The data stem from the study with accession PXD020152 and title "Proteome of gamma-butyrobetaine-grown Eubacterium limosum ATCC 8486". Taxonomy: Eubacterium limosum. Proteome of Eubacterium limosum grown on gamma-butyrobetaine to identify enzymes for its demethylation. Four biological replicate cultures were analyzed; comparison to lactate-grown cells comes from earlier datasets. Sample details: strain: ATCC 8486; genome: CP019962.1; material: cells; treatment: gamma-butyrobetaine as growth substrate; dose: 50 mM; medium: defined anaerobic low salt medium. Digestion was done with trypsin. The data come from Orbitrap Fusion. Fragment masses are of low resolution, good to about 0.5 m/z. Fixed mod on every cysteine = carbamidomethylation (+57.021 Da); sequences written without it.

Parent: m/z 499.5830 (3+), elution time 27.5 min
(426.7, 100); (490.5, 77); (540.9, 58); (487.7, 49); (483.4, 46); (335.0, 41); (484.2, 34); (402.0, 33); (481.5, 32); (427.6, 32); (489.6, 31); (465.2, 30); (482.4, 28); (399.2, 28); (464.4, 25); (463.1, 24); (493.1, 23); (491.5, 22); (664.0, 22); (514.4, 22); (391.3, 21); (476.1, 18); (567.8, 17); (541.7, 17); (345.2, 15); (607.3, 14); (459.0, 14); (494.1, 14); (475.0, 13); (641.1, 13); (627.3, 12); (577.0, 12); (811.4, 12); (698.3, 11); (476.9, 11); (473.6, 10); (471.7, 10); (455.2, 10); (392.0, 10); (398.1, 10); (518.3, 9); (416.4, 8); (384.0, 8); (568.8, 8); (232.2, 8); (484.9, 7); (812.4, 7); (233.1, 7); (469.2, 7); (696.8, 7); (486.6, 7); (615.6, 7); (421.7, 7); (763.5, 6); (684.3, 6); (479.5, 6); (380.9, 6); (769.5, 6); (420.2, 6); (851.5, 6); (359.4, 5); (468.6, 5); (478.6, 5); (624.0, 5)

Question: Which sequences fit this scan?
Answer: ESEADLAIHDAIGR
Confidence in the match: 99%

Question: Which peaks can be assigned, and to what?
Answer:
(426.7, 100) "y8(2+)"; (490.5, 77) "?"; (540.9, 58) "y10(2+)"; (487.7, 49) "?"; (483.4, 46) "y9(2+)"; (335.0, 41) "y6(2+)"; (484.2, 34) "?"; (402.0, 33) "?"; (481.5, 32) "?"; (427.6, 32) "?"; (489.6, 31) "?"; (465.2, 30) "?"; (482.4, 28) "?"; (399.2, 28) "b4-H2O or y4-NH3"; (464.4, 25) "?"; (463.1, 24) "?"; (493.1, 23) "?"; (491.5, 22) "?"; (664.0, 22) "?"; (514.4, 22) "?"; (391.3, 21) "y7(2+)"; (476.1, 18) "?"; (567.8, 17) "?"; (541.7, 17) "?"; (345.2, 15) "y3"; (607.3, 14) "?"; (459.0, 14) "?"; (494.1, 14) "?"; (475.0, 13) "?"; (641.1, 13) "y12(2+)"; (627.3, 12) "b6-H2O"; (577.0, 12) "b11(2+)"; (811.4, 12) "b8-H2O"; (698.3, 11) "b7-H2O"; (476.9, 11) "?"; (473.6, 10) "?"; (471.7, 10) "?"; (455.2, 10) "?"; (392.0, 10) "?"; (398.1, 10) "?"; (518.3, 9) "?"; (416.4, 8) "y4"; (384.0, 8) "?"; (568.8, 8) "?"; (232.2, 8) "y2"; (484.9, 7) "?"; (812.4, 7) "b8-H2O iso1"; (233.1, 7) "?"; (469.2, 7) "?"; (696.8, 7) "?"; (486.6, 7) "?"; (615.6, 7) "?"; (421.7, 7) "?"; (763.5, 6) "?"; (684.3, 6) "y13(2+)"; (479.5, 6) "?"; (380.9, 6) "?"; (769.5, 6) "?"; (420.2, 6) "?"; (851.5, 6) "?"; (359.4, 5) "?"; (468.6, 5) "?"; (478.6, 5) "?"; (624.0, 5) "?"

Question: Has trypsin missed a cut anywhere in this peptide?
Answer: Zero.

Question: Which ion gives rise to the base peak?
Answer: The annotation at m/z 426.7 is y8(2+), which stands for the last 8 residues (AIHDAIGR), charge 2+.

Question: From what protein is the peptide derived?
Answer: NAD-dependent protein deacetylase (cobB, A0AAC9QY94), residues 220 to 233.